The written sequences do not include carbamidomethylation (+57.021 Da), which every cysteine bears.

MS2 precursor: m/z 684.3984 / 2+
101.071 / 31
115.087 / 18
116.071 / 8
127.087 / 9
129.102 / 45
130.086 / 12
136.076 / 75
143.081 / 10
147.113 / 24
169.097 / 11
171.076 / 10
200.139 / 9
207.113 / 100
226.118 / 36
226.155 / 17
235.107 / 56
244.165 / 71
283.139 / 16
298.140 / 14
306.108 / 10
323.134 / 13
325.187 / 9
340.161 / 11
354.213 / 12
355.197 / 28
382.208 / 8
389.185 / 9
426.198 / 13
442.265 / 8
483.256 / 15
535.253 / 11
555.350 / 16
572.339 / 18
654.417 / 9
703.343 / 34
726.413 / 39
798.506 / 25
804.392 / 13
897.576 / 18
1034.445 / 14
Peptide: STGPQVILAKEPK, 90%
Calculated mass: 1366.7820 Da
Mass error: +0.2 ppm
Intensity explained: 38%
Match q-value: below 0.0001
Species: Mus musculus
Fragment assignments: y2 at 244.165, y1-H2O at 129.102, immonium Q at 101.071, y3-H2O at 355.197, y7 at 798.506, y1 at 147.113, y5 at 572.339, y8 at 897.576, y2-H2O at 226.155, internal GPQ at 283.139, y1-NH3 at 130.086, b2-H2O at 171.076, internal PQV at 325.187, internal GPQV at 382.208, internal LAKE at 442.265

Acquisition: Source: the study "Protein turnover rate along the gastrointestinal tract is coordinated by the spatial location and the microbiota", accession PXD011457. The sample under study is from Mus musculus. The sample: fraction: SAX fraction pH 11. Proteins were cut into peptides with trypsin. Spectra were acquired by HCD fragmentation.